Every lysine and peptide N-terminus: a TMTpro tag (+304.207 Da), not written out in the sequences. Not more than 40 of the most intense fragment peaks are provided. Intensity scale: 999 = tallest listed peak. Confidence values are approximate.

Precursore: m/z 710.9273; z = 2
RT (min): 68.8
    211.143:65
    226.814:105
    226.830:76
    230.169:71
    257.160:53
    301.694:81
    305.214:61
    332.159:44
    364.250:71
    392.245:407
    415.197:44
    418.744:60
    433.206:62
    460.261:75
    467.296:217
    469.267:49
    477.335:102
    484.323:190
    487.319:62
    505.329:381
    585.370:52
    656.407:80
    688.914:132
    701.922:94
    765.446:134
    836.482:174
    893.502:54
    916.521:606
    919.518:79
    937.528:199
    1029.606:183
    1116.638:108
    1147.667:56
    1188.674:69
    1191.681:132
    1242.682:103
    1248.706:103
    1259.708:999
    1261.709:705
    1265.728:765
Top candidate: SLPYATPLVR
How sure: 0.99
Molecular formula: C60[13C]7H110N14[15N]2O17
Precursor mass error: -0.7 ppm
Intensity explained: 47%
Taxon: Bdellovibrio bacteriovorus
Residues whose order the peaks leave open: P3-Y4, P7-L8, V9-R10
What each peak is: y4 484.323; y5 +T 585.370; y6 +A 656.407; y8 +PY 916.521; y9 +L 1029.606; b1 +S 392.245; b2 +L 505.329; b4 +PY 765.446; b5 +A 836.482; b6 +T 937.528; b8 +PL 1147.667; y2-NH3 257.160; y4-NH3 467.296; b2-H2O 487.319; b6-H2O 919.518; a1 364.250; a2 477.335; precursor-H2O++ 701.922; int. LP 211.143; int. PYA 332.159; int. PYAT 433.206; cleaved tag 305.214

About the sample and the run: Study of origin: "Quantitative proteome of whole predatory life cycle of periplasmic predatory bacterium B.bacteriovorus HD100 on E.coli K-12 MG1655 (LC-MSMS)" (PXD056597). The sample comes from Bdellovibrio bacteriovorus HD100. Sample details: strain: HD100 and K-12 MG1655; material: cell pellet; genotype: wild type; medium: Ca/HEPES buffer. Enzymatic digestion was performed using trypsin. Spectrometer: Orbitrap Fusion Lumos.